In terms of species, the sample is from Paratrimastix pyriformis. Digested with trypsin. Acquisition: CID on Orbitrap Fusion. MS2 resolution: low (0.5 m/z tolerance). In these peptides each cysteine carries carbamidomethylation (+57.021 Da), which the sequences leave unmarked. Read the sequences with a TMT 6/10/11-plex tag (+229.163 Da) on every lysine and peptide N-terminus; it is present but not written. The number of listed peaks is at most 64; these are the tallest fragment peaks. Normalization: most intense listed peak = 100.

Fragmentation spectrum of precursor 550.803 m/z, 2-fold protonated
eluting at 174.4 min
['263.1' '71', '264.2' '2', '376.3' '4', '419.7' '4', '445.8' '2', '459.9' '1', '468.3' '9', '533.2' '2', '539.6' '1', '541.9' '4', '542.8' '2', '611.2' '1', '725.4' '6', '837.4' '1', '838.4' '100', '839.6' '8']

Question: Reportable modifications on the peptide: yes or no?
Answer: None to report.

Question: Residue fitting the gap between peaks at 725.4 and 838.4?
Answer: Gap 113.0: leucine or isoleucine (L/I), residue mass 113.1.

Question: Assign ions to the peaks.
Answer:
263.1,y2 +PF
376.3,y3 +L
725.4,b4
838.4,b5 +L
468.3,b6++ +P
541.9,parent-H2O++
839.6,b5 isotope

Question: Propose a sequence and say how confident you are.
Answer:
  SFFNLPF (prob. 0.95)

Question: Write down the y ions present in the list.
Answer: y2 and y3.

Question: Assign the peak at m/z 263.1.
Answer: m/z: 263.1 | Ion: y2 | Description: the last 2 residues (PF), charge 1+